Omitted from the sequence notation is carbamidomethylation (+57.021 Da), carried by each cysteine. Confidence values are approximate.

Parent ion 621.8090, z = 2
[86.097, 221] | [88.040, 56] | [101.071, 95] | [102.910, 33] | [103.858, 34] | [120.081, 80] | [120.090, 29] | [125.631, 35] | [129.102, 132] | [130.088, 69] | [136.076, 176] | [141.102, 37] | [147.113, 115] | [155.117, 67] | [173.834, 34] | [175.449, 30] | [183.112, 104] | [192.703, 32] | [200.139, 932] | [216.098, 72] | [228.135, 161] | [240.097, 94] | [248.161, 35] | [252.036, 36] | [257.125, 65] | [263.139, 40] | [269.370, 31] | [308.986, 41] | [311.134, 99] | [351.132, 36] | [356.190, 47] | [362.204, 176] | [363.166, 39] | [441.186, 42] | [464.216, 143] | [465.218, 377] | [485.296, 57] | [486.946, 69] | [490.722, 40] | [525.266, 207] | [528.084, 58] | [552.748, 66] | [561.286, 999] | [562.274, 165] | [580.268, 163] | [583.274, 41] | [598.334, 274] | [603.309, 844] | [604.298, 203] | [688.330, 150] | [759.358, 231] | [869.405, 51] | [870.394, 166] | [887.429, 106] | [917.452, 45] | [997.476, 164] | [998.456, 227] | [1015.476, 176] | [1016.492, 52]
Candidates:
* NIQQAYYNTK, almost certain, 99%
Modifications: none
Molecular formula: C55H83N15O18
Theoretical neutral mass: 1241.6041 Da
Explained intensity: 45%
Ions assigned:
Imm-L/I	86.10
Imm-Q	101.07
y1-H2O	129.10
y1-NH3	130.09
Imm-Y	136.08
y1	147.11
a2	200.14
int NT	216.10
b2	228.14
y2	248.16
int QQ	257.13
b3	356.19
y3	362.20
int QAY	363.17
y4	525.27
y5	688.33
y6	759.36
y7-H2O	869.41
y7-NH3	870.39
y7	887.43
y8-H2O	997.48
y8-NH3	998.46
y8	1015.48

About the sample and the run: This one is from Flavobacterium johnsoniae. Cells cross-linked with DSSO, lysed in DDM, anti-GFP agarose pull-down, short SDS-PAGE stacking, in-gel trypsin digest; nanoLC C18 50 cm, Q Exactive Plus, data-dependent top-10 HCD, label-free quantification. Enzyme used for proteolysis: trypsin. The data come from Q Exactive Plus. Processing: isotope clusters collapsed and converted to charge 1; other peaks left as measured.